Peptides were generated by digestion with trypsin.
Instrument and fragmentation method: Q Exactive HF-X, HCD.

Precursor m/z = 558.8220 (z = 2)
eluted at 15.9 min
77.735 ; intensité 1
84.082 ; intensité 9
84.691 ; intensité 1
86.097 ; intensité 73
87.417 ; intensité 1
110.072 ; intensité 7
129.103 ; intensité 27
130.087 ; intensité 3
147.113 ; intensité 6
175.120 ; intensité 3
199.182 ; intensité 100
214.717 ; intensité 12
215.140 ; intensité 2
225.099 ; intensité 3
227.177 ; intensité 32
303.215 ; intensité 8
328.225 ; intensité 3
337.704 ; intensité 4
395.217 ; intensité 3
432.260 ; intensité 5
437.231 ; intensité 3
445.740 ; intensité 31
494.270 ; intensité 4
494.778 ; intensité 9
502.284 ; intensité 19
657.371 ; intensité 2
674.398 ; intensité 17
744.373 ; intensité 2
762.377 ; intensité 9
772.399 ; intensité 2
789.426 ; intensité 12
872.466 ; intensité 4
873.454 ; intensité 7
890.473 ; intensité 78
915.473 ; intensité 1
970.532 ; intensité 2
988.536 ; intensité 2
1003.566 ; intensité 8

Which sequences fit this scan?
IITDNKERK
Probability correct: 99%

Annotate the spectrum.
m/z 147.11: y1
m/z 303.22: y2
m/z 432.26: y3
m/z 674.40: y5
m/z 337.70: y5++
m/z 789.43: y6
m/z 395.22: y6++
m/z 890.47: y7
m/z 445.74: y7++
m/z 1003.57: y8
m/z 502.28: y8++
m/z 227.18: b2
m/z 328.23: b3
m/z 970.53: b8
m/z 129.10: y1-H2O
m/z 130.09: y1-NH3
m/z 657.37: y5-NH3
m/z 772.40: y6-NH3
m/z 872.47: y7-H2O
m/z 873.45: y7-NH3
m/z 437.23: y7-NH3++
m/z 199.18: a2
m/z 215.14: int. IT
m/z 84.08: imm(K-NH3)
m/z 86.10: imm(L/I)

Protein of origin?
Merozoite surface protein 1 (MSP1, Q8I0U8), residues 463 to 471.

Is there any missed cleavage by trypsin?
The sequence shows 2: after K6 and R8.

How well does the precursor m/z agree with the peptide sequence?
The expected m/z is 558.8222, making the error -0.4 ppm.

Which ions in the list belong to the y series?
y1, y2, y3, y5, y6, y7 and y8.